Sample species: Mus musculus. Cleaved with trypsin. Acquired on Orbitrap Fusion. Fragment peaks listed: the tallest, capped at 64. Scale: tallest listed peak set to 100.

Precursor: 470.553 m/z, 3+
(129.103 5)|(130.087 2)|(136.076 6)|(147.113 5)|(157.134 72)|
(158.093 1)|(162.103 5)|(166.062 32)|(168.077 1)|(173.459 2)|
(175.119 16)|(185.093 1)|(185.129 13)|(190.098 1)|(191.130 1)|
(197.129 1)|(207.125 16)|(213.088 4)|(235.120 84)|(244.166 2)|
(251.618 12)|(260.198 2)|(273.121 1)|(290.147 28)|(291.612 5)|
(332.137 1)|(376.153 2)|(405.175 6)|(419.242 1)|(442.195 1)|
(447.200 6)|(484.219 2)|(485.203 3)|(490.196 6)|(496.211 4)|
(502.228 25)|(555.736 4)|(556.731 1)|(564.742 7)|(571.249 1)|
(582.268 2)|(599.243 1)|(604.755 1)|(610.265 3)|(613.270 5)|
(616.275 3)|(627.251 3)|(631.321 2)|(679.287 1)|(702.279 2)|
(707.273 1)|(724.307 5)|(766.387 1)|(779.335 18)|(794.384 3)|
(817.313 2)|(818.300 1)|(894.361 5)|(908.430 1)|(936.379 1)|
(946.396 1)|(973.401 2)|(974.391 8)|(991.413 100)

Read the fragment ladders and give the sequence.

Given a precursor m/z of 470.553 and a charge of 3+, the neutral mass equals 1408.637 Da.

y series, reading in from the C-terminus, initial value water plus a proton (19.018):
y1 175.119: +156.101 = R
y2 290.147: +115.028 = D
y3 405.175: +115.028 = D
y4 502.228: +97.053 = P
y5 616.275: +114.047 = N
y6 779.335: +163.060 = Y
y7 894.361: +115.026 = D
y8 991.413: +97.052 = P
The gap from the last y ion to the whole peptide (MH+) is 418.23, which corresponds to a gap of unknown composition

b ladder, read from the N-terminal end, beginning with a proton (1.007):
b2 185.129: +184.122 = a gap that could be A + L/I
b4 419.242: +234.113 = a gap that could be A + Y, or F + S, or H + P
b6 631.321: +212.079 = a gap that could be D + P
b7 794.384: +163.063 = Y
b8 908.430: +114.046 = N

These singly charged ions give only part of the sequence: [184.122 Da][234.113 Da]PDYNPDDR.

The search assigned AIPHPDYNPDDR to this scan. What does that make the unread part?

The gap of 184.122 is AI, calculated 184.121.
The gap of 234.113 is PH, calculated 234.112.
Peptide mass: 1408.637 Da (calculated).

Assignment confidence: 0.99
Annotated peaks:
* 175.119 = y1+
* 290.147 = y2+
* 405.175 = y3+
* 502.228 = y4+
* 251.618 = y4++
* 616.275 = y5+
* 779.335 = y6+
* 894.361 = y7+
* 991.413 = y8+
* 496.211 = y8++
* 564.742 = y9++
* 613.270 = y10++
* 185.129 = b2+
* 419.242 = b4+
* 631.321 = b6+
* 794.384 = b7+
* 908.430 = b8+
* 158.093 = y1-NH3+
* 273.121 = y2-NH3+
* 484.219 = y4-H2O+
* 485.203 = y4-NH3+
* 599.243 = y5-NH3+
* 973.401 = y8-H2O+
* 974.391 = y8-NH3+
* 555.736 = y9-H2O++
* 604.755 = y10-NH3++
* 157.134 = a2+
* 766.387 = a7+
* 185.093 = int(PD-CO)
* 207.125 = int(PH-CO)
* 213.088 = int(PD)
* 235.120 = int(PH)
* 376.153 = int(PDY)
* 447.200 = int(PHPD)
* 490.196 = int(PDYN)
* 610.265 = int(PHPDY)
* 702.279 = int(PDYNPD)
* 724.307 = int(PHPDYN)
* 136.076 = imm(Y)